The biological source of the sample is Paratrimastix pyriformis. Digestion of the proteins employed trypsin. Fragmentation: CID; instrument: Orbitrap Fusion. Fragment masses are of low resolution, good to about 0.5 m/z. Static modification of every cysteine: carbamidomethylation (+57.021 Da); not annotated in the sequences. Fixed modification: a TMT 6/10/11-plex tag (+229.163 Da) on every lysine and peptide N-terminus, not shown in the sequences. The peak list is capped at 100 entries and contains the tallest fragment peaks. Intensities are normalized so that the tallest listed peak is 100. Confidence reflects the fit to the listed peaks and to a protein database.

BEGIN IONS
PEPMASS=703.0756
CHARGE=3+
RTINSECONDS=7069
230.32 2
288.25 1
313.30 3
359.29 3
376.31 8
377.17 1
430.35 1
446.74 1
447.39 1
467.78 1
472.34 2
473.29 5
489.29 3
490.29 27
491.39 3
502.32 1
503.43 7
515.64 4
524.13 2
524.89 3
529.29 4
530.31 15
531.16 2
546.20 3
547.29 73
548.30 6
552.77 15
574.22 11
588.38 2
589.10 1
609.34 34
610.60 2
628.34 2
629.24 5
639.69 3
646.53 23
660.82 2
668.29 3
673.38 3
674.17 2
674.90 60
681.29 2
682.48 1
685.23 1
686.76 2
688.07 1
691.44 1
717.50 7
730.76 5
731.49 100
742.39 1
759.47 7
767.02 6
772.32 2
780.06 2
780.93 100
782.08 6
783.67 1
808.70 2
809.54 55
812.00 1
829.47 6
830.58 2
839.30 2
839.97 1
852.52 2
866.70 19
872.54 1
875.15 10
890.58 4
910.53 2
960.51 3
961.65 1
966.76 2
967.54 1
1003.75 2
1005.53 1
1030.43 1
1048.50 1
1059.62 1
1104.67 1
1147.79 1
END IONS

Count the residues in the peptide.
15 residues in total.

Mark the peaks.
359.29 y1-NH3, 376.31 y1, 377.17 y1 M+1, 473.29 y2-NH3, 490.29 y2, 491.39 y2 M+1, 503.43 b7 2+, 529.29 y3-H2O, 530.31 y3-NH3, 531.16 y3-NH3 M+1, 547.29 y3, 552.77 b8 2+, 609.34 b9 2+, 646.53 y4, 674.90 b10 2+, 681.29 b4, 682.48 b4 M+1, 731.49 b11 2+, 759.47 y5, 780.93 b12 2+, 809.54 b13 2+, 866.70 b14 2+ or y14-H2O 2+, 890.58 y6, 1003.75 y7

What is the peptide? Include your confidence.
* QHADPNIVIMLVGNK (secure, 99%)

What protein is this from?
Ras-related protein Rab-11B (PAPYR_5831, A0ABQ8UGR0), residues 112 to 126.

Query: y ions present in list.
y1, y2, y3, y4, y5, y6 and y7.